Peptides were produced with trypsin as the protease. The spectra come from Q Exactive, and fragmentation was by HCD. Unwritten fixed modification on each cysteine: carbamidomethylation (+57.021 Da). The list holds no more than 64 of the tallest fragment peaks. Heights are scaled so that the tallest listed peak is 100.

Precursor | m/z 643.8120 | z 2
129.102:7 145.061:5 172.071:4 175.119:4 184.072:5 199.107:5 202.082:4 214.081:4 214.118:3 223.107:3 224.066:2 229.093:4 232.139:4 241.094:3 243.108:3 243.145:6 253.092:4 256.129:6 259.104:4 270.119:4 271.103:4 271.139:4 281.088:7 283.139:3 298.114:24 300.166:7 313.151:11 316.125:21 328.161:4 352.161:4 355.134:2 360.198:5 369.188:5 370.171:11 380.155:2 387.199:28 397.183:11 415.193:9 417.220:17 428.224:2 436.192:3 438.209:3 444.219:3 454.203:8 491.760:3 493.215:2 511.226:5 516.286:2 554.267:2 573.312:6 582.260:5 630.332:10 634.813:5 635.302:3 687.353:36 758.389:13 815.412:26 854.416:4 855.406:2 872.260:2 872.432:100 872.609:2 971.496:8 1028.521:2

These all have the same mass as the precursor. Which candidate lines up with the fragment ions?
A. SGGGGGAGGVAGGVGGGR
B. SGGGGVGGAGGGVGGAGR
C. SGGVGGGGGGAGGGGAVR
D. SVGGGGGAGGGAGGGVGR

Option B: SGGGGVGGAGGGVGGAGR. b and y ion matches: 9 for A, 18 for B, 9 for C and 8 for D.

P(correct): 0.99
Fragment ions: 145.061 is b2+, 172.071 is int GGG, 175.119 is y1+, 184.072 is b3-H2O+, 202.082 is b3+, 214.118 is int GGV, 229.093 is int GGGG, 232.139 is y2+, 241.094 is b4-H2O+, 243.108 is int GGAG, 259.104 is b4+, 271.139 is int GGGV, 298.114 is b5-H2O+, 316.125 is b5+, 360.198 is y4+, 387.199 is a6+, 397.183 is b6-H2O+, 415.193 is b6+, 417.220 is y5+, 454.203 is b7-H2O+, 511.226 is b8-H2O+, 516.286 is y6+, 573.312 is y7+, 582.260 is b9-H2O+, 630.332 is y8+, 634.813 is parent-H2O++, 635.302 is parent-NH3++, 687.353 is y9+, 758.389 is y10+, 815.412 is y11+, 855.406 is y12-NH3+, 872.432 is y12+, 971.496 is y13+, 1028.521 is y14+